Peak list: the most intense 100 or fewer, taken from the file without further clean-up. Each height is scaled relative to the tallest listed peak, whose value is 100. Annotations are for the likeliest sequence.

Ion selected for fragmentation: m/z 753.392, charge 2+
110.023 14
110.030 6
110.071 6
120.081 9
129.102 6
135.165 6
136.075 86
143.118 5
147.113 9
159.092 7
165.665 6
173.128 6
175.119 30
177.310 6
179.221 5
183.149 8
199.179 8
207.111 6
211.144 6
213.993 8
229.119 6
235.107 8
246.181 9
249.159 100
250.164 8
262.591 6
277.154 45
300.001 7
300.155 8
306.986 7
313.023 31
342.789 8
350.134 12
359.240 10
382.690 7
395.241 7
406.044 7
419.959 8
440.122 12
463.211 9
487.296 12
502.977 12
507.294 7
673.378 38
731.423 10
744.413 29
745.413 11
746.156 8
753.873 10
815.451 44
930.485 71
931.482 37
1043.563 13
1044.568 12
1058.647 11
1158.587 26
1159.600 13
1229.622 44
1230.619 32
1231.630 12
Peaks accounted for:
* 175.119 = y1 +R
* 359.240 = y3 +AL
* 487.296 = y4 +Q
* 673.378 = y5 +W
* 744.413 = y6 +A
* 815.451 = y7 +A
* 930.485 = y8 +D
* 1043.563 = y9 +I
* 1158.587 = y10 +D
* 1229.622 = y11 +A
* 277.154 = b2 +LY
* 463.211 = b4 +AD
* 249.159 = a2
* 207.111 = int YA-CO
* 229.119 = int DI
* 235.107 = int YA
* 300.155 = int ADI
* 350.134 = int YAD
* 136.075 = immonium Y
* 159.092 = immonium W
* 250.164 = a2 iso1
* 745.413 = y6 iso1
* 931.482 = y8 iso1
* 1044.568 = y9 iso1
* 1230.619 = y11 iso1
* 1231.630 = y11 iso2
Rank 1: LYADIDAAWQALR (99%)
Modified residues: none
Matched intensity: 71%
Neutral mass: 1504.769 Da

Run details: Source organism: Homo sapiens. The peptide ions were fragmented by HCD.